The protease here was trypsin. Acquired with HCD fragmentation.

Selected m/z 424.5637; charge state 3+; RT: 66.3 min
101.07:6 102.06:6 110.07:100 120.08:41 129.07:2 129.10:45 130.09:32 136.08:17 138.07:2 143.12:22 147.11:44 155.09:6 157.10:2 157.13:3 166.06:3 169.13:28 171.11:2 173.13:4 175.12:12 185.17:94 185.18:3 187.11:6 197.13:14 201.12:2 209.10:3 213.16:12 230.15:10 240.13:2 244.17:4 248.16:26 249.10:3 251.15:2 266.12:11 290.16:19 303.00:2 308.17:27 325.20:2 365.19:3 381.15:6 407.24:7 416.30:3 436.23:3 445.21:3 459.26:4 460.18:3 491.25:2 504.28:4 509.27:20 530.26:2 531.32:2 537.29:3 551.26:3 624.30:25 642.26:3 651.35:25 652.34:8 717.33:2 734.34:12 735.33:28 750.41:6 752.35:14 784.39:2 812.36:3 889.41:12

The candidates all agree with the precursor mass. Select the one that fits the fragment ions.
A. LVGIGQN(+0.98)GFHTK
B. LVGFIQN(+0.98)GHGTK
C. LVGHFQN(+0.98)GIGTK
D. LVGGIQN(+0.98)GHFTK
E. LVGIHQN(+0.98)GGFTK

Result: E, LVGIHQN(+0.98)GGFTK.

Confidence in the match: very high
Annotation: 101.07 -> imm(Q); 110.07 -> imm(H); 120.08 -> imm(F); 129.10 -> y1-18; 130.09 -> y1-17; 143.12 -> GI-28 internal; 147.11 -> y1; 157.10 -> VG internal; 171.11 -> GI internal; 185.17 -> a2; 213.16 -> b2; 230.15 -> y2-18; 248.16 -> y2; 251.15 -> IH internal; 266.12 -> HQ internal; 308.17 -> GIH internal; 381.15 -> HQN(+0.98) internal; 407.24 -> VGIH internal; 436.23 -> GIHQ internal; 445.21 -> y8^2; 509.27 -> y5; 530.26 -> y10^2; 624.30 -> y6; 734.34 -> y7-18; 735.33 -> y7-17; 752.35 -> y7; 889.41 -> y8